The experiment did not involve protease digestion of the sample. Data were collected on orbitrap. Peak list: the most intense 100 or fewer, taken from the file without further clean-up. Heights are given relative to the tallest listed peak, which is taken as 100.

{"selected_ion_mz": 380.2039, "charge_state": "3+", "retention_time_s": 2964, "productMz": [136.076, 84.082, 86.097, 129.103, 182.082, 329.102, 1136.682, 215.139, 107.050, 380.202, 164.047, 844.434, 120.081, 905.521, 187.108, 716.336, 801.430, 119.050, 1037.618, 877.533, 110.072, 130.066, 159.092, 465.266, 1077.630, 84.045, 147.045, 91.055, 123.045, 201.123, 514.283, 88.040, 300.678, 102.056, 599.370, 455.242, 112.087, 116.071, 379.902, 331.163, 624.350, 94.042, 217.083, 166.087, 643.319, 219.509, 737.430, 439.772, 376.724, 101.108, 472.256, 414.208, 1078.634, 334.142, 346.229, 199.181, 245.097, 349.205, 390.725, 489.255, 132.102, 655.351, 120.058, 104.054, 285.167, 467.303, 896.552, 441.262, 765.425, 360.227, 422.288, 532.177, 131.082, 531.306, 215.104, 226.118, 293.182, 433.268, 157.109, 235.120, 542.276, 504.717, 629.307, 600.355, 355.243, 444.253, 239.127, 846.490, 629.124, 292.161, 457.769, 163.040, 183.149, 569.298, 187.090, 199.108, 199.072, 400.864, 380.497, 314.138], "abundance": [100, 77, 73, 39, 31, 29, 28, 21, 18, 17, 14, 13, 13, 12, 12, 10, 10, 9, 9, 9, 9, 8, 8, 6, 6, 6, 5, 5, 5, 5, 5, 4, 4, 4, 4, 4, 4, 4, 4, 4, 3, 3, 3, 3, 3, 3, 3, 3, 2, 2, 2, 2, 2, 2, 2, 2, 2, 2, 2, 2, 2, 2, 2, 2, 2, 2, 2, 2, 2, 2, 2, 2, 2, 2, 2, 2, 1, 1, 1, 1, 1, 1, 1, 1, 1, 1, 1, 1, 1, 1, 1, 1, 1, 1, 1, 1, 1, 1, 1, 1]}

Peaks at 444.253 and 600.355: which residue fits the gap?
The match is arginine (R): gap 156.102, residue mass 156.101.

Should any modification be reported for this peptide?
Yes, it is modified: oxidation on M7.

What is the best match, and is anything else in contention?
- KSDLRPM(ox)LY, 99%

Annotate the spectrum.
182.082 = y1, 331.163 = b3, 166.087 = b3 2+, 444.253 = b4, 600.355 = b5, 300.678 = b5 2+, 349.205 = b6 2+, 844.434 = b7, 199.108 = b2-NH3, 314.138 = b3-NH3, 292.161 = b5-NH3 2+, 414.208 = b7-NH3 2+, 101.108 = a1, 380.202 = p 3+, 472.256 = int. SDLR, 514.283 = int. LRPM(ox), 84.082 = Imm-K-NH3, 86.097 = Imm-L/I, 88.040 = Imm-D, 104.054 = Imm-M, 112.087 = Imm-R-NH3, 136.076 = Imm-Y

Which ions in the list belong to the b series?
b3, b4, b5, b6 and b7.